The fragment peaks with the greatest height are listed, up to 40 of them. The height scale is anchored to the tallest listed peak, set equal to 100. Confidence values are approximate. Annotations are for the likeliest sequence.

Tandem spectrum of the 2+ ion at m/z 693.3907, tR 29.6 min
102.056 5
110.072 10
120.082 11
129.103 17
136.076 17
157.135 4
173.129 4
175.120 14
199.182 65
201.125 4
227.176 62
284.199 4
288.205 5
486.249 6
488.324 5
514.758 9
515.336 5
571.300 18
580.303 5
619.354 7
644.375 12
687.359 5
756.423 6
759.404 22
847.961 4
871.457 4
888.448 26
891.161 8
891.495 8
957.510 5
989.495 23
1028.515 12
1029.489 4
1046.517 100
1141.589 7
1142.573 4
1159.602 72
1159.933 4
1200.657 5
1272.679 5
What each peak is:
mz,ion
175.120,y1 +R
288.205,y2 +L
515.336,y4 +NL
644.375,y5 +E
759.404,y6 +D
888.448,y7 +E
989.495,y8 +T
1046.517,y9 +G
1159.602,y10 +L
580.303,y10++
1272.679,y11 +L
227.176,b2 +LL
486.249,y8-H2O++
1028.515,y9-H2O
1029.489,y9-NH3
514.758,y9-H2O++
1141.589,y10-H2O
1142.573,y10-NH3
571.300,y10-H2O++
199.182,a2
284.199,internal LLG
102.056,imm E
Candidate sequences:
1. LLLGTEDENLLR 99%
Modifications: none | Formula: C60H104N16O21 | Bonds covered: 10 of 11 | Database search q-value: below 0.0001 | From protein: 5'-nucleotidase (DEACI_2595, A0A8S0XY23) | Residues: 56-67

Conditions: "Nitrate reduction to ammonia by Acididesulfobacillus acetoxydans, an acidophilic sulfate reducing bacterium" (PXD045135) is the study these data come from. The sample under study is from Acididesulfobacillus acetoxydans. Sample details: strain: DSM 29876; material: cells; medium: anoxic basal medium with glycerol and yeast extract; time: mid-exponential phase; treatment: nitrate as electron acceptor (20 mM nitrate). The digesting enzyme was trypsin. The instrument in this experiment was Orbitrap Exploris 480; ions were fragmented by HCD.